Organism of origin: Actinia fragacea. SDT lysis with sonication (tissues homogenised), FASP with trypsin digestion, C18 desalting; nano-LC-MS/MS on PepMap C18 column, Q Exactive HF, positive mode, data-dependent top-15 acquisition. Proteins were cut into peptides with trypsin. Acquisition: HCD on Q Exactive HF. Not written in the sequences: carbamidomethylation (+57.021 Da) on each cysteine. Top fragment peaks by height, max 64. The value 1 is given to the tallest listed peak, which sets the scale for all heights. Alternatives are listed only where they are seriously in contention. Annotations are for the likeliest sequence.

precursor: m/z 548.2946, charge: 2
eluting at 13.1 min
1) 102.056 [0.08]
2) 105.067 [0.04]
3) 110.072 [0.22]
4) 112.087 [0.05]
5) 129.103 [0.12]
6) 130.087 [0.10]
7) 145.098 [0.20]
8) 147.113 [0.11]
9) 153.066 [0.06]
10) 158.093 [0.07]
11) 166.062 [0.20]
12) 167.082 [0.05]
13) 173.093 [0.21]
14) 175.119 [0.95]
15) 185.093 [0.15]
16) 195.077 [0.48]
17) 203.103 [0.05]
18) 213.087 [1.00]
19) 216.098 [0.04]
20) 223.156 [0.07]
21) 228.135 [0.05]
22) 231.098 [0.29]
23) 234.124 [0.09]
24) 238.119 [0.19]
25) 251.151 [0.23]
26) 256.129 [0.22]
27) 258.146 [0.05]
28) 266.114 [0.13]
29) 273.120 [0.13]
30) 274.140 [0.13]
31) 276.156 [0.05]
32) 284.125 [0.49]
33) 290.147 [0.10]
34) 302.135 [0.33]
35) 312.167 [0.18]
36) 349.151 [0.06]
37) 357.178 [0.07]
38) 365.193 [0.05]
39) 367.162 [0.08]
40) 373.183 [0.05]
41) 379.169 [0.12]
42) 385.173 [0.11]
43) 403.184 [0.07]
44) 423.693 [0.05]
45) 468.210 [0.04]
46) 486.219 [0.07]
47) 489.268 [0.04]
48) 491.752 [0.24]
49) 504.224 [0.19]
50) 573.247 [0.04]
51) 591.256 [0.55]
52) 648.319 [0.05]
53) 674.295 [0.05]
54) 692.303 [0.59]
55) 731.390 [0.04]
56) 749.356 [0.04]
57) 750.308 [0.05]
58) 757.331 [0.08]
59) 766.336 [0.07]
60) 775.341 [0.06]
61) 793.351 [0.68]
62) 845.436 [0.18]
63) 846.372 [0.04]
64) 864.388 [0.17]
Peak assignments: 147.113: y1, 276.156: y2, 489.268: y4, 731.390: y6, 845.436: y7, 491.752: y8^2, 251.151: b2, 365.193: b3, 129.103: y1-H2O, 130.087: y1-NH3, 258.146: y2-H2O, 223.156: a2, 102.056: E immonium, 110.072: H immonium
Top hit: IHNLENVEK, 90%
PTMs: none; Formula: C47H78N14O16; Theoretical neutral mass: 1094.5720 Da; Intensity explained: 15%; Protein match: Spectrin beta chain (LOC116290061, A0A6P8HCV3); Protein positions: 148-156